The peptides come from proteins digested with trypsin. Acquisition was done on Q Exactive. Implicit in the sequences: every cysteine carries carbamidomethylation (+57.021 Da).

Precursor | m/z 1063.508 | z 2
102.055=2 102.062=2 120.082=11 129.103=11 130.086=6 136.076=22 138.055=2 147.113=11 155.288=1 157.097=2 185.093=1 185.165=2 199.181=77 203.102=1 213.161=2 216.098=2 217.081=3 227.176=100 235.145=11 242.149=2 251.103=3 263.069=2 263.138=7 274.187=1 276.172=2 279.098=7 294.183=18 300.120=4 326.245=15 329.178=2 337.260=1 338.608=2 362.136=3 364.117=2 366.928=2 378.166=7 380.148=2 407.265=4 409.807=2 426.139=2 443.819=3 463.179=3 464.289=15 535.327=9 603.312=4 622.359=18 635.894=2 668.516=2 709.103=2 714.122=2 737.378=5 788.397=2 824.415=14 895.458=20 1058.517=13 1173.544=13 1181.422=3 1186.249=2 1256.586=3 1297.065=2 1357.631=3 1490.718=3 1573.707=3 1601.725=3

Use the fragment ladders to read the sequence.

Charge 2+ and m/z 1063.508 put the neutral mass of the precursor at 2125.001 Da.

y series, read from the C-terminus, starting from water plus a proton (19.018):
y1 147.113: +128.095 = K
y2 294.183: +147.070 = F
y3 407.265: +113.082 = L/I
y4 464.289: +57.024 = G
y5 535.327: +71.038 = A
y6 622.359: +87.032 = S
y7 737.378: +115.019 = D
y8 824.415: +87.037 = S
y9 895.458: +71.043 = A
y10 1058.517: +163.059 = Y
y11 1173.544: +115.027 = D
MH+ minus the last y ion: 952.46 = a stretch that the mass alone does not identify

The b ladder begins at 1.007 (a proton) and is read from the N-terminus:
b2 227.176: +226.169 = maybe L/I + L/I
b3 326.245: +99.069 = V

Given the precursor mass, the b ion at 326.245 and the y ion at 1173.544 break bonds that are 627.23 apart: a stretch that the mass alone does not identify

Sequence with mass gaps: <226.169>V<627.23>DYASDSAGLFK. Leu and Ile weigh the same, so both are written L.

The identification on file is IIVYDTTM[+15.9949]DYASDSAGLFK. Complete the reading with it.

II accounts for the 226.169 gap (calc. 226.168).
YDTTM[+15.9949] accounts for the 627.23 gap (calc. 627.221).
The peptide's calculated mass is 2124.993 Da.

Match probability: 99%
Identified fragments: 147.113 = y1 | 294.183 = y2 | 407.265 = y3 | 464.289 = y4 | 535.327 = y5 | 622.359 = y6 | 737.378 = y7 | 824.415 = y8 | 895.458 = y9 | 1058.517 = y10 | 1173.544 = y11 | 227.176 = b2 | 326.245 = b3 | 129.103 = y1-H2O | 130.086 = y1-NH3 | 276.172 = y2-H2O | 1256.586 = y12-CH4SO | 1357.631 = y13-CH4SO | 1573.707 = y15-CH4SO | 199.181 = a2 | 185.093 = int TT-H2O | 185.165 = int IV-CO | 203.102 = int TT | 213.161 = int IV | 216.098 = int SAG | 217.081 = int DT | 235.145 = int VY-CO | 242.149 = int AGL | 251.103 = int YD-CO | 263.069 = int M[+15.9949]D | 263.138 = int VY | 279.098 = int YD | 362.136 = int YDT-H2O | 364.117 = int TM[+15.9949]D | 378.166 = int VYD | 380.148 = int YDT | 120.082 = immonium F | 136.076 = immonium Y